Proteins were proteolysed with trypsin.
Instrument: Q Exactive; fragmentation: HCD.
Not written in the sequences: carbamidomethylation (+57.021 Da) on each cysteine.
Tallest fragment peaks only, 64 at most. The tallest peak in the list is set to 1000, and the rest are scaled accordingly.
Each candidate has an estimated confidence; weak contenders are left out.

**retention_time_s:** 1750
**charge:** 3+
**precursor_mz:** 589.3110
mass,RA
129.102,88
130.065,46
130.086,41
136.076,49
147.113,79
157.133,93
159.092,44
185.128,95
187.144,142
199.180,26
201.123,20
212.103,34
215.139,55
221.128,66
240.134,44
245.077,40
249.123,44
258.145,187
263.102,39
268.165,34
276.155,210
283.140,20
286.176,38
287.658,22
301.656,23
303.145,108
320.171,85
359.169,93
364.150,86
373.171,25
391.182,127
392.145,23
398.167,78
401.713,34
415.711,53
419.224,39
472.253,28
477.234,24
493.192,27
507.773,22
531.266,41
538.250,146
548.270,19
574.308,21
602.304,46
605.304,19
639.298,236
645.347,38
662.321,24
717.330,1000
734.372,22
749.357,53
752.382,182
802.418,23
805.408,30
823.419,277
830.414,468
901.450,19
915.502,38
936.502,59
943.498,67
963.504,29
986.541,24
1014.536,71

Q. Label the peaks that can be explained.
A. 147.113 -> y1 +K | 276.155 -> y2 +E | 391.182 -> y3 +D | 538.250 -> y4 +F | 639.298 -> y5 +T | 752.382 -> y6 +L | 823.419 -> y7 +A | 936.502 -> y8 +I | 320.171 -> b2 +YR | 531.266 -> b4 +PN | 602.304 -> b5 +A | 301.656 -> b5^2+ | 717.330 -> b6 +D | 359.169 -> b6^2+ | 830.414 -> b7 +I | 415.711 -> b7^2+ | 943.498 -> b8 +I | 472.253 -> b8^2+ | 1014.536 -> b9 +A | 507.773 -> b9^2+ | 129.102 -> y1-H2O | 130.086 -> y1-NH3 | 258.145 -> y2-H2O | 373.171 -> y3-H2O | 734.372 -> y6-H2O | 805.408 -> y7-H2O | 303.145 -> b2-NH3 | 574.308 -> a5 | 802.418 -> a7 | 915.502 -> a8 | 986.541 -> a9 | 157.133 -> internal IA-CO | 185.128 -> internal IA | 187.144 -> internal LT-CO | 212.103 -> internal PN | 215.139 -> internal LT | 221.128 -> internal TF-CO | 245.077 -> internal DE | 249.123 -> internal TF | 263.102 -> internal FD | 268.165 -> internal ALT-H2O | 283.140 -> internal PNA | 286.176 -> internal ALT | 364.150 -> internal TFD | 392.145 -> internal FDE | 398.167 -> internal PNAD | 477.234 -> internal LTFD | 493.192 -> internal TFDE | 136.076 -> imm. Y

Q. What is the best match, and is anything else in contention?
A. YRPNADIIALTFDEK (confidence 0.99)